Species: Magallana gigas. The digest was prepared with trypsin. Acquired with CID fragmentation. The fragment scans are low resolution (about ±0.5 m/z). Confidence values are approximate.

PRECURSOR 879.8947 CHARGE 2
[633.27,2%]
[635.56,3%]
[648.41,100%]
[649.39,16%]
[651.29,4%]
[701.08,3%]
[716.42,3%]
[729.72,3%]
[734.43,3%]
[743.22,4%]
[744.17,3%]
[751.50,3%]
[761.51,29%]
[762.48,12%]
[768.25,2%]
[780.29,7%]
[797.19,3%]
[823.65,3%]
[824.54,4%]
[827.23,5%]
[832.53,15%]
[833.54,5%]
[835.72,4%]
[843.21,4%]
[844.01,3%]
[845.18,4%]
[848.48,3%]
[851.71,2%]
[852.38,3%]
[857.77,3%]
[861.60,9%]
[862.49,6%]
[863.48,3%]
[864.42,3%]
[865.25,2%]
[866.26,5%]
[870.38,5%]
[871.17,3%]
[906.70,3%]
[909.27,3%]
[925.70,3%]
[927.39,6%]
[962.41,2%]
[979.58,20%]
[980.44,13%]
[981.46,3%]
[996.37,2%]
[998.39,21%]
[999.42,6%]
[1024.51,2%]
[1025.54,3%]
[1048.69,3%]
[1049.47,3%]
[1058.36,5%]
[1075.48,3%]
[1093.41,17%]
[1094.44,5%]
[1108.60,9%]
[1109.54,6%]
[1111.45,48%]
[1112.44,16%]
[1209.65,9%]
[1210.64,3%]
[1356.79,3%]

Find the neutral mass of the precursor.
The neutral mass is 1757.775 Da, from (m/z − 1.00728) × 2.

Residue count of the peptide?
Length: 15 residues.

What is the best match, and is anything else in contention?
DDGDFTEFALPEQFK - confident

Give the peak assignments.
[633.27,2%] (b6-18)
[635.56,3%] (none)
[648.41,100%] (y5)
[649.39,16%] (y5 iso1)
[651.29,4%] (b6)
[701.08,3%] (none)
[716.42,3%] (none)
[729.72,3%] (none)
[734.43,3%] (none)
[743.22,4%] (none)
[744.17,3%] (none)
[751.50,3%] (none)
[761.51,29%] (y6)
[762.48,12%] (y6 iso1)
[768.25,2%] (none)
[780.29,7%] (b7)
[797.19,3%] (none)
[823.65,3%] (none)
[824.54,4%] (none)
[827.23,5%] (none)
[832.53,15%] (y7)
[833.54,5%] (y7 iso1)
[835.72,4%] (none)
[843.21,4%] (none)
[844.01,3%] (none)
[845.18,4%] (none)
[848.48,3%] (none)
[851.71,2%] (none)
[852.38,3%] (none)
[857.77,3%] (none)
[861.60,9%] (none)
[862.49,6%] (none)
[863.48,3%] (none)
[864.42,3%] (none)
[865.25,2%] (none)
[866.26,5%] (none)
[870.38,5%] (none)
[871.17,3%] (none)
[906.70,3%] (none)
[909.27,3%] (b8-18)
[925.70,3%] (none)
[927.39,6%] (b8)
[962.41,2%] (none)
[979.58,20%] (y8)
[980.44,13%] (none)
[981.46,3%] (none)
[996.37,2%] (none)
[998.39,21%] (b9)
[999.42,6%] (b9 iso1)
[1024.51,2%] (none)
[1025.54,3%] (none)
[1048.69,3%] (none)
[1049.47,3%] (none)
[1058.36,5%] (none)
[1075.48,3%] (none)
[1093.41,17%] (b10-18)
[1094.44,5%] (b10-18 iso1)
[1108.60,9%] (y9)
[1109.54,6%] (y9 iso1)
[1111.45,48%] (b10)
[1112.44,16%] (b10 iso1)
[1209.65,9%] (y10)
[1210.64,3%] (y10 iso1)
[1356.79,3%] (y11)

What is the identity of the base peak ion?
mz=648.41; ion=y5; description=the last 5 residues (PEQFK), charge 1+

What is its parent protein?
Adenylyl cyclase-associated protein (CGI_10022483, K1QI97), residues 588 to 602 (not unique: other genes encoding it, 3).